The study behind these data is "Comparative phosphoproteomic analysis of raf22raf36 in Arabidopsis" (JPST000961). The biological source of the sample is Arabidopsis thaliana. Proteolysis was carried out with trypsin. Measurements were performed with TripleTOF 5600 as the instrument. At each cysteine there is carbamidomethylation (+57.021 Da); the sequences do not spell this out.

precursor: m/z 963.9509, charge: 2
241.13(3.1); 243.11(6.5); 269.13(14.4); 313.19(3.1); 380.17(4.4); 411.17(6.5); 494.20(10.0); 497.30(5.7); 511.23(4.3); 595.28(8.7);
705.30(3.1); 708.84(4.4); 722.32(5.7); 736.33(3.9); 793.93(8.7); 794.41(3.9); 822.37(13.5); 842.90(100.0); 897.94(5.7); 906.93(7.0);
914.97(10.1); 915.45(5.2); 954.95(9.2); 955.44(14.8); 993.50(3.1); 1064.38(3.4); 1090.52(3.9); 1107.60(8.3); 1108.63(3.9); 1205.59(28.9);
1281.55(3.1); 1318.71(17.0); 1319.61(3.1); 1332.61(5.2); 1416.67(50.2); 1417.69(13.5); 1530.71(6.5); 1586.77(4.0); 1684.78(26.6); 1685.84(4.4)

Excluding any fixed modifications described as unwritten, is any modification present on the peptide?
Yes, this peptide has phosphorylation on S16.

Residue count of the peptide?
The peptide is 18 residues long.

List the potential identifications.
NQPGNPNPDAEVVALS(+79.97)PK
Conf.: secure, 99%

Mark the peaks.
411.17 y(3), 595.28 y(5), 993.50 y(9), 1205.59 y(11), 1319.61 y(12), 1416.67 y(13), 708.84 y(13) 2+, 1530.71 y(14), 1684.78 y(16), 842.90 y(16) 2+, 906.93 y(17) 2+, 243.11 b(2), 511.23 b(5), 722.32 b(7), 1332.61 b(13), 313.19 y(3)-H3PO4, 497.30 y(5)-H3PO4, 1090.52 y(10)-H2O, 1107.60 y(11)-H3PO4, 1318.71 y(13)-H3PO4, 494.20 b(5)-NH3, 705.30 b(7)-NH3, 914.97 precursor-H3PO4 2+, 954.95 precursor-H2O 2+, 955.44 precursor-NH3 2+

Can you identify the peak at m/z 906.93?
The ion at m/z 906.93 is y(17) 2+, corresponding to the last 17 residues (QPGNPNPDAEVVALSPK), charge 2+.

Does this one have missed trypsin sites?
Missed cleavages: none.

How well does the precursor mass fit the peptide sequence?
The theoretical value, m/z 963.9515, yields a relative error of -0.6 ppm.

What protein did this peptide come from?
Protein indeterminate-domain 4, chloroplastic (IDD4, Q8GYC1), residues 58 to 75 (shared; other genes: 2).